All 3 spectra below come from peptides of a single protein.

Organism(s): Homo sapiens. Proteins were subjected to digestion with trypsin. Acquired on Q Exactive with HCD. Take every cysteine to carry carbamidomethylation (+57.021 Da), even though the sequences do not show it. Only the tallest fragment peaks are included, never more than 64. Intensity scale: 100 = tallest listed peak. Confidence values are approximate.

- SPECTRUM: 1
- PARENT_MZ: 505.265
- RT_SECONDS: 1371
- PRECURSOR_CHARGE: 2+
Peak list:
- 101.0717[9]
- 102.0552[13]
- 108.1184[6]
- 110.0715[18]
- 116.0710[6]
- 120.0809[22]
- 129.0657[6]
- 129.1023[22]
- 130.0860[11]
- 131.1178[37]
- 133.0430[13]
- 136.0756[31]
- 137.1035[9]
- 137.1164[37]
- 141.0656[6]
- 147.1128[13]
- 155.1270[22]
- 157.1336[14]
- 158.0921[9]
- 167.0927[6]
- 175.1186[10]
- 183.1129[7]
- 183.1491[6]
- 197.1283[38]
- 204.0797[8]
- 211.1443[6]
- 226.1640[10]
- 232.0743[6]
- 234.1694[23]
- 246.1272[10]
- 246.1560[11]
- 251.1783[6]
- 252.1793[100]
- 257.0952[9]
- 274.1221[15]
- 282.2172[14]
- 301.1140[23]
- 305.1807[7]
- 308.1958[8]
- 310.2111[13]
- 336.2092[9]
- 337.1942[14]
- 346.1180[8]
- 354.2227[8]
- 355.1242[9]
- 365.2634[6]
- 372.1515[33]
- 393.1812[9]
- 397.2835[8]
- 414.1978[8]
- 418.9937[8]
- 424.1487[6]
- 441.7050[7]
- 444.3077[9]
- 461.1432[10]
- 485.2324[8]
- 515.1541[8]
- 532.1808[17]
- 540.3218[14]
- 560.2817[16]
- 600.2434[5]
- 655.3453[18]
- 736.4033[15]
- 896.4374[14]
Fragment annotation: y1 155.13, y2 252.18, y3 365.26, y7 736.40, y8 896.44, b2 274.12, y1-H2O 137.12, y2-H2O 234.17, a2 246.13, C(cam) immonium 133.04
Sequences that fit:
  ICANDAIPK[+8.0142] [99%]

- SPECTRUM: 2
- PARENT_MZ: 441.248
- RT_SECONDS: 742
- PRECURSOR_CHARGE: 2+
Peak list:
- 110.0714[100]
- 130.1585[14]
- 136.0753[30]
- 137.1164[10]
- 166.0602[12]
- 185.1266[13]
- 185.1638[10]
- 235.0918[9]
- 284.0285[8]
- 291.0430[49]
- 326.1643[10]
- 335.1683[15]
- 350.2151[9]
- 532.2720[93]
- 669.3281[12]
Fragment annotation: y1 185.13, y4 532.27, y5 669.33, y5++ 335.17, b3 350.22, y5-H2O++ 326.16, a2 185.16, H immonium 110.07, Y immonium 136.08
Sequences that fit:
  VIHPYSR[+10.0083] [95%]

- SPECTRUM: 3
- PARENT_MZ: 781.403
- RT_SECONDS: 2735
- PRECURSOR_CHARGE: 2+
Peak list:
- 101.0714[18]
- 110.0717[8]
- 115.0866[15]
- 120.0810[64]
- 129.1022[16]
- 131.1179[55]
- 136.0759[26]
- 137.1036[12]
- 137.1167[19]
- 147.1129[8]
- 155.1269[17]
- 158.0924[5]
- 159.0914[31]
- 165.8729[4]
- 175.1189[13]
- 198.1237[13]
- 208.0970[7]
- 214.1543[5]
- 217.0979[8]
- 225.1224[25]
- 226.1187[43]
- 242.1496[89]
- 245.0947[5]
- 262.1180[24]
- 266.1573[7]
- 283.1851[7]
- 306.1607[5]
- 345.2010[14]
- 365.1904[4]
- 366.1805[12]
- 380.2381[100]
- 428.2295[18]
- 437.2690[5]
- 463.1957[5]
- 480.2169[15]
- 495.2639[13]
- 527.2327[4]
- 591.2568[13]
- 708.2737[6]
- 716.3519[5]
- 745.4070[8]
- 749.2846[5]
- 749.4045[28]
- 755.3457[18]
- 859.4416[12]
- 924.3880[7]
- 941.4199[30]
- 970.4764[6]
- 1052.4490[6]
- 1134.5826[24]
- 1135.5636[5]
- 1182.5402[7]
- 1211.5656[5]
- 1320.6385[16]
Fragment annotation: y1 155.13, y2 283.19, y3 380.24, y4 495.26, y6 745.41, y7 859.44, y9 1134.58, b2 242.15, b3 428.23, y1-H2O 137.12, y2-NH3 266.16, y8-NH3 970.48, y11-NH3++ 716.35, b2-NH3 225.12, a2 214.15, internal-PQ-CO 198.12, internal-PQ 226.12, internal-NHL 365.19, internal-NHLD 480.22, internal-FQNH 527.23, Q immonium 101.07, H immonium 110.07, F immonium 120.08, W immonium 159.09
Sequences that fit:
  LQWFQNHLDPQK[+8.0142] [99%]

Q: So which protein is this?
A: Translation machinery-associated protein 16 (TMA16, Q96EY4).

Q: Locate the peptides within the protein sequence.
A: VIHPYSR (16-22), LQWFQNHLDPQK (55-66), ICANDAIPK (161-169).

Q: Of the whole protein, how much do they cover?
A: 28 of 203 residues (14%).